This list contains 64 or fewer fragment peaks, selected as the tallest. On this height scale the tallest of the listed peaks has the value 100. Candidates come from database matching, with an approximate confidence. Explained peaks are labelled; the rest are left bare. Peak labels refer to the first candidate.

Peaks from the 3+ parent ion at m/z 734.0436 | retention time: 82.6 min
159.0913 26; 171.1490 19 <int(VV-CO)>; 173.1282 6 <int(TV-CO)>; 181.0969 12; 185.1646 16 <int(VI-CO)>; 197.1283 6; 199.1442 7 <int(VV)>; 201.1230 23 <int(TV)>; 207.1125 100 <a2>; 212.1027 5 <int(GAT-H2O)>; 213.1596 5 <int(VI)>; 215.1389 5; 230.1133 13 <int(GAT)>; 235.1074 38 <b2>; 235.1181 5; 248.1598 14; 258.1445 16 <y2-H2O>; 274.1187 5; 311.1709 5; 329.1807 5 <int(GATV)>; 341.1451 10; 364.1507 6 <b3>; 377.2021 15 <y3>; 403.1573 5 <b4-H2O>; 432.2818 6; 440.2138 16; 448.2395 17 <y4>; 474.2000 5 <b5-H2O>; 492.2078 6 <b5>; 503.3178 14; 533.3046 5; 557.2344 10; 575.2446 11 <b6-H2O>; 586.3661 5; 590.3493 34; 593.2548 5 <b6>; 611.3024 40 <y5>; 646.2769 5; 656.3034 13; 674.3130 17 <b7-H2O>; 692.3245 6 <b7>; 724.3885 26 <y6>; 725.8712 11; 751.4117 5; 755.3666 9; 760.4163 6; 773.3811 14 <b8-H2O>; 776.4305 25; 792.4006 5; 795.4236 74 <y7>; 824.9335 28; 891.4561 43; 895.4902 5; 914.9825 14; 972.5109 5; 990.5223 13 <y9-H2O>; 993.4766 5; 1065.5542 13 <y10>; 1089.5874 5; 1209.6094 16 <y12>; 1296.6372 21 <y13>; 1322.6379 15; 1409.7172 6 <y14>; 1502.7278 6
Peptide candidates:
1. SFEGATVVISGSGNVAIYATEK (confidence 0.99)
Modifications: none; Elemental formula: C97H154N24O34; Theoretical neutral mass: 2199.1059 Da; Precursor mass error: +1.4 ppm; Bond coverage: 14 of 21; Taxon: Acetivibrio thermocellus; Measured neutral mass: 2199.109 Da; Order taken from the database: S1-F2, G4-A5, G11-S12, G13-V15, T20-K22

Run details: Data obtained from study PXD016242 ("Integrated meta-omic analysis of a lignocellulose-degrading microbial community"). Cells separated from substrate by centrifugation, bead-beating lysis, SDS-PAGE with each lane cut into 16 slices, in-gel trypsin digestion, C18 desalting; nanoLC-MS/MS on Q Exactive, 90 min gradient, data-dependent top-10, label-free quantification. Recorded for this sample: organism: SEM1b microbial consortium (Ruminiclostridium thermocellum, Coprothermobacter proteolyticus, Methanothermobacter thermautotrophicus and others); material: cells from culture; medium: spruce cellulose medium; time: 18 h. Proteolysis: trypsin. The instrument in this experiment was Q Exactive; ions were fragmented by HCD.